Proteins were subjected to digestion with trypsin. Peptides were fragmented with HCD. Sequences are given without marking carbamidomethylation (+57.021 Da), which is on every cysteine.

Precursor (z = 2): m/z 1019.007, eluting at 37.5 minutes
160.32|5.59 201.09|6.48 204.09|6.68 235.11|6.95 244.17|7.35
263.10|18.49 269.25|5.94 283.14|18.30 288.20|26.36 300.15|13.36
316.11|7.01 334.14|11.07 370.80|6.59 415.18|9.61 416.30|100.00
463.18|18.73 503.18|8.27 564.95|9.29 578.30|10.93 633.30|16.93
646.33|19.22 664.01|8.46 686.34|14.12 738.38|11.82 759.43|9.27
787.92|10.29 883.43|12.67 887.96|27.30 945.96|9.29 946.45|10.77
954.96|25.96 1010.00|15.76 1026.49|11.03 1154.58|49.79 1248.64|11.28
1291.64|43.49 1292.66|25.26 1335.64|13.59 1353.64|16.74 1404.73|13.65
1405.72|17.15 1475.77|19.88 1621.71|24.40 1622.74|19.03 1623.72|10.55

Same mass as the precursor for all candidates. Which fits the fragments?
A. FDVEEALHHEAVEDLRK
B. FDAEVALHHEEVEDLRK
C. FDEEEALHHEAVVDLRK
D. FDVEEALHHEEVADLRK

Candidate B.

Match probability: 0.99
Peaks accounted for: int(AE) = 201.09 | a2 = 235.11 | b2 = 263.10 | int(AEV) = 300.15 | int(DAE) = 316.11 | b3 = 334.14 | int(DAEV) = 415.18 | y3 = 416.30 | b4 = 463.18 | y10^2 = 646.33 | y12^2 = 738.38 | y6 = 759.43 | y13^2 = 787.92 | b8 = 883.43 | y15^2 = 887.96 | b16^2 = 945.96 | prec-H2O^2 = 1010.00 | y9 = 1154.58 | y10 = 1291.64 | y11 = 1404.73 | y11 13C = 1405.72 | y12 = 1475.77 | b14 = 1621.71